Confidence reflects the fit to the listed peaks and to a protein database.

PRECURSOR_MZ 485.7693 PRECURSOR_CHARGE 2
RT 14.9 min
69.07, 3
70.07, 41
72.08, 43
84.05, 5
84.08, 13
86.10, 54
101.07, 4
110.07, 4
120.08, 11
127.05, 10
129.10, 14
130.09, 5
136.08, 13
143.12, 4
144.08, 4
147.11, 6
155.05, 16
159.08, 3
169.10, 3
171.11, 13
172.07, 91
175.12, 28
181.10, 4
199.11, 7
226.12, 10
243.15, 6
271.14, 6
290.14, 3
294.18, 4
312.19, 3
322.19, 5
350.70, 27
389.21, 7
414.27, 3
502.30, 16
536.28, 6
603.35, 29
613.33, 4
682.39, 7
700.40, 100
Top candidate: GNVPTLVDR
Confidence: 0.99
Alternative assignments: none close
Calculated mass: 969.5243 Da | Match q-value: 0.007 | Specificity: one end was not made by the enzyme | Order taken from the database: G1-N2
Fragment annotation: 700.40 is y6, 172.07 is b2, 86.10 is immonium L/I, 72.08 is immonium V, 70.07 is immonium P, 603.35 is y5, 175.12 is y1, 350.70 is y6^2+, 155.05 is b2-17, 502.30 is y4, 171.11 is internal PT-28, 199.11 is internal PT, 389.21 is y3, 682.39 is y6-18, 271.14 is b3, 243.15 is a3, 144.08 is a2, 181.10 is internal PT-18, 294.18 is internal PTL-18, 290.14 is y2, 312.19 is internal PTL

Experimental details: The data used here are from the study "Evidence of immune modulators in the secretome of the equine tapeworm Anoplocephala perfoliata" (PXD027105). The sample: organism: Anoplocephala perfoliata; material: excretory-secretory products (culture supernatant of adult worms); medium: supplemented DMEM; time: 5 h in vitro maintenance. Protein cleavage by trypsin. Instrument: Q Exactive HF.